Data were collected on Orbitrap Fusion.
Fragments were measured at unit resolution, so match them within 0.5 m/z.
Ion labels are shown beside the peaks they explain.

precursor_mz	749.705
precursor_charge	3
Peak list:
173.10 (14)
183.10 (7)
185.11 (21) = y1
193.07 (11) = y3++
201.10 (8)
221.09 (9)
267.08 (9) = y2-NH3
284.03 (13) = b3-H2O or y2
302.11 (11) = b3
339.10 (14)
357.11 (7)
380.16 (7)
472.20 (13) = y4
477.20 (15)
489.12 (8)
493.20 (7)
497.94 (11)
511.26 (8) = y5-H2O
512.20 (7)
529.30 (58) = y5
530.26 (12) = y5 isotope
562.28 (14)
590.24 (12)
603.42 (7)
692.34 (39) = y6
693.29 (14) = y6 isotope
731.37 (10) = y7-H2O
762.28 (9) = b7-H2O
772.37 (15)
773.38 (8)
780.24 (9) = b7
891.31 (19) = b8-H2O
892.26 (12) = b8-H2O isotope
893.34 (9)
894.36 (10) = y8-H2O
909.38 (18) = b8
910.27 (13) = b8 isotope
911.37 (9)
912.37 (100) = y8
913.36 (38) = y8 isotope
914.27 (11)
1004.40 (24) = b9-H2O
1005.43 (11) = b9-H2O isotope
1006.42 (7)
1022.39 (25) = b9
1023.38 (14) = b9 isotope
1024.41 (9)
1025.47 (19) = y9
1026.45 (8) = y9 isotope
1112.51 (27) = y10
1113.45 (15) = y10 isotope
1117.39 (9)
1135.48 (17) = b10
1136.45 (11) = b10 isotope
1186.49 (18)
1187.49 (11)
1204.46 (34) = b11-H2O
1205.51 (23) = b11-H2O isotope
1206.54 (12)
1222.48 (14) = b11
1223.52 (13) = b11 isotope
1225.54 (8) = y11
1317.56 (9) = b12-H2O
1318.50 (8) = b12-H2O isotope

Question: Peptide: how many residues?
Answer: Peptide length = 20 residues.

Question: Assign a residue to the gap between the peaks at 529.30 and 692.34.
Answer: Peak-to-peak difference 163.04; matches tyrosine (Y), residue mass 163.06.

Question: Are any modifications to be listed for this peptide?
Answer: Yes, it bears a heavy SILAC label on R20.

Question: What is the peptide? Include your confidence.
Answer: EGDMPIHELLSLYGYGSTVR(+10.01) (prob. 99%)

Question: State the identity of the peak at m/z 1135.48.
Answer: For m/z 1135.48, the assignment is b10: the first 10 residues (EGDMPIHELL), charge 1+.